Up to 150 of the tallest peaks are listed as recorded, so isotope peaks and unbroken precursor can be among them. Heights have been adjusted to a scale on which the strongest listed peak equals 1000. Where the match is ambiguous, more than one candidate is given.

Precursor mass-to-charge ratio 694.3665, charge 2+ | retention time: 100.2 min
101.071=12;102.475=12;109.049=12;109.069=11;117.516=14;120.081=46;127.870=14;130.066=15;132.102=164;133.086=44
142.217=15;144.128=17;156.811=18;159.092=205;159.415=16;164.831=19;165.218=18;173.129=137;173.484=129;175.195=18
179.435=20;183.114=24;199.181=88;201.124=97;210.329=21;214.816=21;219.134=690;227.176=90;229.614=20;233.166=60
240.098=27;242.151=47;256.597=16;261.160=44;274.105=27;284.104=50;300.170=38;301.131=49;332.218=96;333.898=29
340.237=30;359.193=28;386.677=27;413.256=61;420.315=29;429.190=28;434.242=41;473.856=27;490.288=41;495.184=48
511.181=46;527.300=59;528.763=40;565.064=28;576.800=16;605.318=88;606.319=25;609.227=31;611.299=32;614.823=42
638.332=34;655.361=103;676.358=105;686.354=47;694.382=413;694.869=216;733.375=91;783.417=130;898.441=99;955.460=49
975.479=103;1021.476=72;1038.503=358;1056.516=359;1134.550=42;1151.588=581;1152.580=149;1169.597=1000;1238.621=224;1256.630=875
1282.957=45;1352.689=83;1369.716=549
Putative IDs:
  LLWNQQDGTLSL [confident, 99%]
PTMs: none | Precursor error: +3.0 ppm | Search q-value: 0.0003 | From protein: ER membrane protein complex subunit 10 (EMC10, Q5UCC4) | Protein positions: 74-85 | Observed mass: 1386.718 Da
Annotated peaks: 101.071 [immonium Q], 132.102 [y1], 159.092 [immonium W], 199.181 [a2], 201.124 [y2-H2O], 219.134 [y2], 227.176 [b2], 274.105 [internal-DGT], 300.170 [internal-LW], 301.131 [internal-WN], 332.218 [y3], 359.193 [internal-GTLS], 413.256 [b3], 429.190 [internal-WNQ], 490.288 [y5], 527.300 [b4], 605.318 [y6], 606.319 [y6 M+1], 638.332 [b5-NH3], 655.361 [b5], 733.375 [y7], 783.417 [b6], 898.441 [b7], 955.460 [b8], 975.479 [y9], 1038.503 [b9-H2O], 1056.516 [b9], 1151.588 [b10-H2O], 1169.597 [b10], 1238.621 [b11-H2O], 1256.630 [b11]

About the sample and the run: Derived from Homo sapiens. The samples were not digested with a protease. What were the spectra measured on? Orbitrap Fusion.